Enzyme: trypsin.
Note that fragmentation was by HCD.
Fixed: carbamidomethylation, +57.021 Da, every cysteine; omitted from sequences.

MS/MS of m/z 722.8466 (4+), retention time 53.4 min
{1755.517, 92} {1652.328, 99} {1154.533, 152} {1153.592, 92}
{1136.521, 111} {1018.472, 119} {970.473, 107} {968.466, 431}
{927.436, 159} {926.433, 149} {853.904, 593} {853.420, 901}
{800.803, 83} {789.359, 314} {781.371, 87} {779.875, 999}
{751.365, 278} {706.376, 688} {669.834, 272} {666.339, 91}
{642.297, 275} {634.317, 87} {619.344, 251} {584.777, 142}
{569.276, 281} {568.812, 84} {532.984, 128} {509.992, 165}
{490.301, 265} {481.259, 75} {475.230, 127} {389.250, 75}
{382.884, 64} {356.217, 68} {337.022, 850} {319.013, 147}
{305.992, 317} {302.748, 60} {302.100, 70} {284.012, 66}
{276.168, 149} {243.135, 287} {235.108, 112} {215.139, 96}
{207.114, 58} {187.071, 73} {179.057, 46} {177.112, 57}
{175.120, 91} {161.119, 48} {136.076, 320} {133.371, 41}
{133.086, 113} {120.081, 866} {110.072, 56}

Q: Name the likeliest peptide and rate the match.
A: PVHFQGPADSFFGYAVLEHFHDNTR
Conf.: 99%

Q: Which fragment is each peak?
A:
779.875,y13++
853.420,y14++
120.081,immonium F
136.076,immonium Y
789.359,y6
243.135,int LE
569.276,y14+++
751.365,y12++
642.297,y5
669.834,y11++
927.436,y7 M+1
276.168,y2
926.433,y7
584.777,y9++
475.230,b9++
1018.472,b10-H2O
235.108,int SF
970.473,y16++
215.139,int LE-CO
666.339,b6
175.120,y1
634.317,y10++
481.259,b4
187.071,int AD
207.114,int SF-CO
110.072,immonium H